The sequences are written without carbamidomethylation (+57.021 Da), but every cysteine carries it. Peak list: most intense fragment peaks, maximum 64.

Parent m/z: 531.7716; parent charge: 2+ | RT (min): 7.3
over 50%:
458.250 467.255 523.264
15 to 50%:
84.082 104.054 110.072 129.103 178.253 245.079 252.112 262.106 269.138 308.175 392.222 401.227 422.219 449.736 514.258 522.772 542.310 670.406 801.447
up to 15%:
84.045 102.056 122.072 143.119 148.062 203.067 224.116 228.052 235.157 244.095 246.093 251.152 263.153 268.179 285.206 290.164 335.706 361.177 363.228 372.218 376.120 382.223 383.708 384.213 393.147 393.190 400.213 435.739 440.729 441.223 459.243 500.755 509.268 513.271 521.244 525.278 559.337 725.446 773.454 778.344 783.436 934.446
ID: KRQEKMNE (0.99)
Modified residues: none
Monoisotopic mass: 1061.5288 Da
Error: -0.1 ppm
Cleavages seen: 6 of 7
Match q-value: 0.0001
Protein match: U3 small nucleolar ribonucleoprotein protein MPP10 (MPHOSPH10, O00566)
Taxon: Homo sapiens
Observed mass: 1061.529 Da
Assigned peaks: 523.264 p-17(2+) | 458.250 b7(2+) | 392.222 b6-18(2+) | 670.406 b5 | 801.447 b6 | 262.106 y2 | 449.736 b7-17(2+) | 522.772 p-18(2+) | 542.310 b4 | 401.227 b6(2+) | 245.079 y2-17 | 84.082 imm(K-17) | 104.054 imm(M) | 148.062 y1 | 783.436 b6-18 | 246.093 internal-MN | 393.147 y3 | 102.056 imm(E) | 335.706 b5(2+) | 773.454 a6 | 285.206 b2 | 521.244 y4 | 376.120 y3-17 | 84.045 imm(E-18) | 934.446 y7 | 268.179 b2-17 | 244.095 y2-18 | 778.344 y6 | 525.278 b4-17

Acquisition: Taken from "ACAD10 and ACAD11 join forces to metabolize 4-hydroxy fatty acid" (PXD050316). The biological source of the sample is Homo sapiens. Experimental condition: material: cell lysate affinity pull-down; extract: anti-HA pull-down. Proteolysis: Glu-C. The measurements used Orbitrap Fusion Lumos as the mass spectrometer and HCD for fragmentation.